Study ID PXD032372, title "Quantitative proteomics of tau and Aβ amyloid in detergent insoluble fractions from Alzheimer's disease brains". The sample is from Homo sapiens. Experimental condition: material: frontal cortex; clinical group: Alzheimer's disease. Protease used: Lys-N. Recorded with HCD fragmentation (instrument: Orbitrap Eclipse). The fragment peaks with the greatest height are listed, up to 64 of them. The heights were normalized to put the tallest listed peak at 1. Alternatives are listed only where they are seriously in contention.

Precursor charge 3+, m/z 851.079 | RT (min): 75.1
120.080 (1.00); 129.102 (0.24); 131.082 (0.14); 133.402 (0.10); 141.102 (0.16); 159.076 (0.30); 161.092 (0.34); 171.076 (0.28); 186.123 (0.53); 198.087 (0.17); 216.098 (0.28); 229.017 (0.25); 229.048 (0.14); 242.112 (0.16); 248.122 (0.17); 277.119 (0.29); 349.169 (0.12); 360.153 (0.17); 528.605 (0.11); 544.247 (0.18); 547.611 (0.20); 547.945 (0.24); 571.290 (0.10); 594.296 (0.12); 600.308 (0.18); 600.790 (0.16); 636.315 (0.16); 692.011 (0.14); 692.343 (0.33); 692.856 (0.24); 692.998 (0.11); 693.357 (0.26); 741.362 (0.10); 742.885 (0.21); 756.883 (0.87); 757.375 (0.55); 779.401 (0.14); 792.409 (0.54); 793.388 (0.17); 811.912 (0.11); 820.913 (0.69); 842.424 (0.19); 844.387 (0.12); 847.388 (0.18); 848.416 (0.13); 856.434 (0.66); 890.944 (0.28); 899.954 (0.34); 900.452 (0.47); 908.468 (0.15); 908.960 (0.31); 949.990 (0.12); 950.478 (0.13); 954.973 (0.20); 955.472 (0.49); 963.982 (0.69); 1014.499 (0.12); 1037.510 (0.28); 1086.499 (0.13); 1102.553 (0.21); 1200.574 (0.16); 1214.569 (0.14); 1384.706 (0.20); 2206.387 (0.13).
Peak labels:
ion	m/z
imm. F	120.080
b13++	756.883
b15++	820.913
b18++	963.982
b16++	856.434
b14++	792.409
b18-NH3++	955.472
b17++ isotope	900.452
y2	161.092
b17++	899.954
int. AS	159.076
int. FE	277.119
int. SQ	216.098
b17-H2O++	890.944
b19++	1037.510
b12++ isotope	693.357
b12++	692.856
b12	1384.706
b18-H2O++	954.973
int. SQ-H2O	198.087
y3	248.122
b10	1200.574
b11++	636.315
b2-H2O++	141.102
b10++	600.790
int. AS-CO	131.082
y4	349.169
b15-H2O++	811.912
Match: K[+57.0215]LSELDDRADALQAGASQFETSAA [0.30]; alternatively [+57.0215]-KLSELDDRADALQAGASQFETSAA [0.15]; alternatively KLSELDDRAD[+57.0215]ALQAGASQFETSAA [0.10]; alternatively KLSELDD[+57.0215]RADALQAGASQFETSAA [0.10]; alternatively none of these [0.35]
Localization is not certain.
Precursor neutral mass: 2550.215 Da